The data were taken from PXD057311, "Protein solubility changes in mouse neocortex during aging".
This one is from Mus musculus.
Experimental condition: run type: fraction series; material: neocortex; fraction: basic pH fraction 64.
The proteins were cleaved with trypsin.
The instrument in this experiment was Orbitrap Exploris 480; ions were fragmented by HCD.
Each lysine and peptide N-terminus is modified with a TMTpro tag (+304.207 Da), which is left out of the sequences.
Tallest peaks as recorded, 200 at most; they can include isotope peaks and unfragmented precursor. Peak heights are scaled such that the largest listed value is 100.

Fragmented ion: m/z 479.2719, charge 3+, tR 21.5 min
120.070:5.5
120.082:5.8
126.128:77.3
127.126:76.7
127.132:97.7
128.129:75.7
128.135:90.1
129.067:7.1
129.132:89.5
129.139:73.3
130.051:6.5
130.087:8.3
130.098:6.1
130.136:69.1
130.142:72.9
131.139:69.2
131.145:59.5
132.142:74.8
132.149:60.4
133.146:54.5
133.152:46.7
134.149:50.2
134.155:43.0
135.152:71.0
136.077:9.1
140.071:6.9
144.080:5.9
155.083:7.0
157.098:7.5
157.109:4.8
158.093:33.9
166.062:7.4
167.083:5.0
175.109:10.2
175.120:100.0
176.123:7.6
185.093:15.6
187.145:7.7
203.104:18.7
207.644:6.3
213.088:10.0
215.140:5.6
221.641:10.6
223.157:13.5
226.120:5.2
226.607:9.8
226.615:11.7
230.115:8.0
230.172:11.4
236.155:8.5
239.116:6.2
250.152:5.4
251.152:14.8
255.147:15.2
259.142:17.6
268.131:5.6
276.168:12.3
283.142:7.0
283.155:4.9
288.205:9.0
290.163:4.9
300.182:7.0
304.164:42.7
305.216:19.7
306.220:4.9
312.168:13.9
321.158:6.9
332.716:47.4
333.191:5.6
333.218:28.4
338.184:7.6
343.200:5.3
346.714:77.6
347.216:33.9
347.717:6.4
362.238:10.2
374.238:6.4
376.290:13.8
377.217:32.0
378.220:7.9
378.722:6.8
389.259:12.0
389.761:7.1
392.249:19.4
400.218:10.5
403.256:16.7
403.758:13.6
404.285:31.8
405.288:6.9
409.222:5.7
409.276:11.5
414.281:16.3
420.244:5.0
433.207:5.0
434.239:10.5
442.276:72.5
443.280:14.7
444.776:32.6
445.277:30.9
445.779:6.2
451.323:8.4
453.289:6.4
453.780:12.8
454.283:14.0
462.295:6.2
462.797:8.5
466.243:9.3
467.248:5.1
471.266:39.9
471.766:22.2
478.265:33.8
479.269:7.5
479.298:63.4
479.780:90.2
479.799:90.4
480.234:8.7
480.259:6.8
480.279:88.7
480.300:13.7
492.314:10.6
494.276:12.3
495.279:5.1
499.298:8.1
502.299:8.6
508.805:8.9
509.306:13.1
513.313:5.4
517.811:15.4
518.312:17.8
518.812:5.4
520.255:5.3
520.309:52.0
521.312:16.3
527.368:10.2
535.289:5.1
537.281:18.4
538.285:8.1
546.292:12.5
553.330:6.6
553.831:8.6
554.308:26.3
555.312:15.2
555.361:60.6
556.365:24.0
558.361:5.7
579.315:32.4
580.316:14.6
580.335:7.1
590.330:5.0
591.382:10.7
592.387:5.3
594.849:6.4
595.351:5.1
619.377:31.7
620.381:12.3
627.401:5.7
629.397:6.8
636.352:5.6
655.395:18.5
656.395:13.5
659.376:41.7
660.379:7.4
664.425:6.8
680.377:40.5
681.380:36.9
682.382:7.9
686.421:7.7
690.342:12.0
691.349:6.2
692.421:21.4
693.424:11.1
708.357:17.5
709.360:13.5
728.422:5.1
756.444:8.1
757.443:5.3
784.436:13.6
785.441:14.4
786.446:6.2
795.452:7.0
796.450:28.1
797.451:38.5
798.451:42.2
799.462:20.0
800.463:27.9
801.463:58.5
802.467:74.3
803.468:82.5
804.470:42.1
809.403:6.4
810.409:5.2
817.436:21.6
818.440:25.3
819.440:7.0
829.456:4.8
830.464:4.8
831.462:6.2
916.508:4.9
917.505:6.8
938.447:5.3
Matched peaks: [(175.120, "y1 +R"), (338.184, "y2 +Y"), (466.243, "y3 +Q"), (680.377, "y5 +TL"), (817.436, "y6 +H"), (409.222, "y6^2+"), (916.508, "y7 +V"), (392.249, "b1 +S"), (520.309, "b2 +Q"), (619.377, "b3 +V"), (756.444, "b4 +H"), (157.109, "y1-H2O"), (158.093, "y1-NH3"), (321.158, "y2-NH3"), (400.218, "y6-H2O^2+"), (502.299, "b2-H2O"), (420.244, "b5-H2O^2+"), (492.314, "a2"), (591.382, "a3"), (343.200, "int(TLQ)"), (480.259, "int(HTLQ)"), (136.077, "imm Y"), (305.216, "cleaved tag"), (126.128, "reporter"), (127.126, "reporter"), (127.132, "reporter"), (128.129, "reporter"), (128.135, "reporter"), (129.132, "reporter"), (129.139, "reporter"), (130.136, "reporter"), (130.142, "reporter"), (131.139, "reporter"), (131.145, "reporter"), (132.142, "reporter"), (132.149, "reporter"), (133.146, "reporter"), (133.152, "reporter"), (134.149, "reporter"), (134.155, "reporter"), (135.152, "reporter"), (176.123, "y1 isotope"), (306.220, "cleaved tag isotope"), (467.248, "y3 isotope"), (521.312, "b2 isotope"), (592.387, "a3 isotope"), (620.381, "b3 isotope"), (757.443, "b4 isotope")]
Peptide candidates:
1) SQVHTLQYR (firm, 99%)
Molecular formula: C57[13C]7H103N17[15N]2O18 | Share of listed intensity explained: 40% | Source protein: Ectonucleotide pyrophosphatase/phosphodiesterase family member 5 (Enpp5, Q9EQG7) | Location: 458-466 | Protein's organism: Mus musculus